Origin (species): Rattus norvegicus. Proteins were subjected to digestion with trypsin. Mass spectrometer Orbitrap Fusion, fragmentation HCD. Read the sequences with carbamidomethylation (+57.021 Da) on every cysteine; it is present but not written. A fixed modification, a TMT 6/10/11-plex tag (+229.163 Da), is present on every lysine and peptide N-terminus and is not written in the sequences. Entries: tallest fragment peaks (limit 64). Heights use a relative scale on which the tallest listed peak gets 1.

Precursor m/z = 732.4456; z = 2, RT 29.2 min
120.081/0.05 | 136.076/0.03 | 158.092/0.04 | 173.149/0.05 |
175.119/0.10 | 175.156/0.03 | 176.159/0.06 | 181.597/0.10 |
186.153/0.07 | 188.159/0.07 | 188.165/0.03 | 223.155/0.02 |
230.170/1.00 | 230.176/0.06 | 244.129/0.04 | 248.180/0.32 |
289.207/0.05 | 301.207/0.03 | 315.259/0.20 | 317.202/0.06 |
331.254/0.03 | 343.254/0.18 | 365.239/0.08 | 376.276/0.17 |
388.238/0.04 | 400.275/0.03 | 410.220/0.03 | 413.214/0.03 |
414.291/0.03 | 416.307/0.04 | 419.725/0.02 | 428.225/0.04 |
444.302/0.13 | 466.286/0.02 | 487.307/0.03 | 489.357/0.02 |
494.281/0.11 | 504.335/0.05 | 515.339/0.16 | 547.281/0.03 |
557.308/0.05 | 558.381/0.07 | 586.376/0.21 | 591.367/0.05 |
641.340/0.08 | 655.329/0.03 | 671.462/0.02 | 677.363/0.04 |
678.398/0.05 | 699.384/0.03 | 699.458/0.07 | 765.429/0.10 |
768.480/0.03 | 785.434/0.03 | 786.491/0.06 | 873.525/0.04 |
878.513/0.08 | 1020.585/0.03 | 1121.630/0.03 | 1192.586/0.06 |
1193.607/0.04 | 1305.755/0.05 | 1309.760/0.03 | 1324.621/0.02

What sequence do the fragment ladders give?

The uncharged mass of the precursor at m/z 732.4456 (2+) is 1462.877 Da.

y series, reading in from the C-terminus, initial value water plus a proton (19.018):
y1 376.276: +357.258 = K(+229.16)
y2 504.335: +128.059 = Q
y3 591.367: +87.032 = S
y4 678.398: +87.031 = S
y5 765.429: +87.031 = S
y6 878.513: +113.084 = L/I
y8 1020.585: +142.072 = maybe A + A
y9 1121.630: +101.045 = T
Difference between MH+ and the last y ion: 342.25 = L/I with the terminal +229.16

The b series is read from the N-terminus and starts from a proton (1.007):
b1 343.254: +342.247 = L/I with the terminal +229.16
b2 444.302: +101.048 = T
b3 515.339: +71.037 = A
b4 586.376: +71.037 = A
b5 699.458: +113.082 = L/I
b6 786.491: +87.033 = S
b7 873.525: +87.034 = S
From the final b ion to the full peptide (MH+, water subtracted): 572.35 = an unresolved gap

Result: LTAALSSSQK, 1462.876 Da (calculated). Telling L from I takes more than these masses.

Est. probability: 99%
Identified fragments: whole tag at 230.170 | internal-TAA at 244.129 | a1 at 315.259 | b1 at 343.254 | y1 at 376.276 | a2 at 416.307 | b2 at 444.302 | y2-NH3 at 487.307 | y2 at 504.335 | b3 at 515.339 | a4 at 558.381 | b4 at 586.376 | y3 at 591.367 | a5 at 671.462 | y4 at 678.398 | b5 at 699.458 | y5 at 765.429 | b6-H2O at 768.480 | b6 at 786.491 | b7 at 873.525 | y6 at 878.513 | y8 at 1020.585 | y9 at 1121.630